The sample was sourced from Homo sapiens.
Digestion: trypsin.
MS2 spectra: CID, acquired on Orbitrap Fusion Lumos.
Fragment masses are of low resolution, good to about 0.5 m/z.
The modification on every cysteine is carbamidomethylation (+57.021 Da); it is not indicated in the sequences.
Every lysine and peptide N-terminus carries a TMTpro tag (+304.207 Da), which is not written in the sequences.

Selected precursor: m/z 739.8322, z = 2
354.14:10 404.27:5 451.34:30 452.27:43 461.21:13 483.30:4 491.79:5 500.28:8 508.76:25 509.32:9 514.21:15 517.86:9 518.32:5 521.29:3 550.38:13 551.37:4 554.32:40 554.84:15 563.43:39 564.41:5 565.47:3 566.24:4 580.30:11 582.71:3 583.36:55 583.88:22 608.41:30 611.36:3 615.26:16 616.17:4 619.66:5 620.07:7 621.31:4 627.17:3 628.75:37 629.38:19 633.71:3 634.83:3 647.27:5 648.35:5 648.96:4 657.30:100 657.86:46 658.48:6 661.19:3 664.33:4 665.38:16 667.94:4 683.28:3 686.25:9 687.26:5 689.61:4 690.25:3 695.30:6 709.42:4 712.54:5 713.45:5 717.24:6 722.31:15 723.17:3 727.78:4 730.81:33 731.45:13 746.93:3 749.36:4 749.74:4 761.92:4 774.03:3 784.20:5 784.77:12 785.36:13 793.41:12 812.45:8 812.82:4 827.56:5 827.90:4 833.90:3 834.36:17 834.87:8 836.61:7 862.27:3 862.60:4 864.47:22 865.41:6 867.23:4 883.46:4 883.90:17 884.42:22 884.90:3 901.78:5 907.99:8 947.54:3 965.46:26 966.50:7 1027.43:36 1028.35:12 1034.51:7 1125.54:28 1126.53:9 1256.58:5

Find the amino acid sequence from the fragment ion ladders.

The neutral mass is 1477.650 Da for the 2+ precursor at m/z 739.8322.

y series, C-terminal end first, starting from the mass of water plus a proton (19.018):
y ion 354.14: +335.12 = an unread stretch
y ion 514.21: +160.07 = C(+57.02)
y ion 615.26: +101.05 = T
y ion 686.25: +70.99 = A
y ion 1027.43: +341.18 = an unread stretch
How far from the last y ion to MH+? 451.23 = F with the terminal +304.21

Take a proton (1.007) as the start and read the b series from the N-terminus:
b1 452.27: +451.26 = F with the terminal +304.21
b3 664.33: +212.06 = a gap, perhaps D + P, or L/I + V
b4 793.41: +129.08 = E
b5 864.47: +71.06 = A
b6 965.46: +100.99 = T
b7 1125.54: +160.08 = C(+57.02)
b8 1256.58: +131.04 = M
Interval from the last b ion to the full peptide (MH+ less H2O): 204.07 = a gap, perhaps F + G, or G + M(+15.99)

These singly charged ions give only part of the sequence: F[gap 212.06]EATCM[gap 204.07].

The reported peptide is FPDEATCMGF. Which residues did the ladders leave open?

212.06: PD, 212.080 by calculation
204.07: GF, 204.090 by calculation
Total: 1477.654 Da calculated, 1477.650 Da from the precursor.

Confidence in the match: 0.99
Matched peaks: 354.14 = y3+, 452.27 = b1+, 514.21 = y4+, 521.29 = a2+, 615.26 = y5+, 616.17 = y5+ iso1, 664.33 = b3+, 686.25 = y6+, 687.26 = y6+ iso1, 730.81 = precursor-H2O++, 793.41 = b4+, 864.47 = b5+, 865.41 = b5+ iso1, 947.54 = b6-H2O+, 965.46 = b6+, 966.50 = b6+ iso1, 1027.43 = y9+, 1028.35 = y9+ iso1, 1125.54 = b7+, 1126.53 = b7+ iso1, 1256.58 = b8+